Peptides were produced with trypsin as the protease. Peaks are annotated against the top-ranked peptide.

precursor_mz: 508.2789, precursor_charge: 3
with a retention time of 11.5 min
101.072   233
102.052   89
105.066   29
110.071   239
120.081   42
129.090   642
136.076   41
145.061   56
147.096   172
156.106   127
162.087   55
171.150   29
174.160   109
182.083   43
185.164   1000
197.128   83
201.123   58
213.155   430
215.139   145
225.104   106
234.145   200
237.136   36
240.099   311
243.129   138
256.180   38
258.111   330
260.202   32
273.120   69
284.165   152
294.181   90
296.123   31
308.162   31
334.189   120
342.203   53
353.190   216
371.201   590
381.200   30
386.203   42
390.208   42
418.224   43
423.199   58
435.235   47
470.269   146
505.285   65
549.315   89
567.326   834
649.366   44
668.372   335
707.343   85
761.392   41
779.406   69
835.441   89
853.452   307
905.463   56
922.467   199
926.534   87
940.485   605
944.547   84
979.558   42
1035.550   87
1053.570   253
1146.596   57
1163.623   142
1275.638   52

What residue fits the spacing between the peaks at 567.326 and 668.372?
The interval measures 101.046 and matches threonine (T), residue mass 101.048.

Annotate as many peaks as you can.
| m/z | ion |
|---|---|
| 234.145 | y2 |
| 371.201 | y3 |
| 567.326 | y5 |
| 284.165 | y5++ |
| 668.372 | y6 |
| 853.452 | y8 |
| 940.485 | y9 |
| 342.203 | b3 |
| 1053.570 | b10 |
| 353.190 | y3-H2O |
| 549.315 | y5-H2O |
| 779.406 | y7-NH3 |
| 390.208 | y7-NH3++ |
| 835.441 | y8-H2O |
| 418.224 | y8-H2O++ |
| 922.467 | y9-H2O |
| 1163.623 | y11-H2O |
| 1035.550 | b10-H2O |
| 185.164 | a2 |
| 145.061 | internal SG |
| 197.128 | internal PV |
| 201.123 | internal LS |
| 237.136 | internal VH |
| 240.099 | internal EQ-H2O |
| 258.111 | internal EQ |
| 273.120 | internal SGQ |
| 334.189 | internal PVH |
| 386.203 | internal QLSG |
| 435.235 | internal TPVH |
| 101.072 | imm. Q |
| 110.071 | imm. H |

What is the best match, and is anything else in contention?
VLEQLSGQTPVHSK
Confidence: 0.99

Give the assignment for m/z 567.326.
The ion observed at m/z 567.326 is y5. It represents the last 5 residues (PVHSK), charge 1+.